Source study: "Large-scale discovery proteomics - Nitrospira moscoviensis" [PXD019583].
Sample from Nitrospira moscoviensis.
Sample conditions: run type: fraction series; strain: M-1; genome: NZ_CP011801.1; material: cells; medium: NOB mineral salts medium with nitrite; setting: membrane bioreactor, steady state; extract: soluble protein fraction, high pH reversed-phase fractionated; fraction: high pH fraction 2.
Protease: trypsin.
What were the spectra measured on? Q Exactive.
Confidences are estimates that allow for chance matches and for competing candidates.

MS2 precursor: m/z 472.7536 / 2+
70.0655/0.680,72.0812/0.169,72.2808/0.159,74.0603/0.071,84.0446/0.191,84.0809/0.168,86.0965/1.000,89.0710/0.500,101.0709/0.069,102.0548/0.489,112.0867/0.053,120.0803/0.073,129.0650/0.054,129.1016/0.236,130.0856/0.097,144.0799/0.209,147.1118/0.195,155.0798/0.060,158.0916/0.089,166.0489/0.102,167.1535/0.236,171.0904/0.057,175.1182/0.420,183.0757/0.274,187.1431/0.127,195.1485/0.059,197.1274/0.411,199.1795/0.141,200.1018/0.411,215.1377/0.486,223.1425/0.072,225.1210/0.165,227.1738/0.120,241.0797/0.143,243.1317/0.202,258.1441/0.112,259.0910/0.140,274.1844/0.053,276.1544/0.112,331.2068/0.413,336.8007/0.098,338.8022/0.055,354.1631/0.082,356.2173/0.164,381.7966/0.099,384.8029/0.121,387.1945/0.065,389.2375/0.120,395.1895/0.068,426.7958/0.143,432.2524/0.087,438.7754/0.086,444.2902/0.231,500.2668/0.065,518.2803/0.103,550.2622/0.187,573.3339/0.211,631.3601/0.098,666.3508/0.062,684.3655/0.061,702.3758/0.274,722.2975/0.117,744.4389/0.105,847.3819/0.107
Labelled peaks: 86.0965 -> immonium L/I, 102.0548 -> a1, 215.1377 -> a2, 175.1182 -> y1, 331.2068 -> y3, 702.3758 -> y6, 444.2902 -> y4, 573.3339 -> y5, 243.1317 -> b2, 84.0446 -> immonium E-H2O, 72.0812 -> immonium V, 225.1210 -> b2-H2O, 158.0916 -> y1-NH3, 354.1631 -> b3-H2O, 684.3655 -> y6-H2O, 274.1844 -> y2, 112.0867 -> immonium R-NH3
Best hit: ELEELGVR (firm, 99%)
Modified residues: none
Backbone bonds with an ion: 6 of 7
Measured neutral mass: 943.493 Da
Order not fixed by the main ion series: E1-L2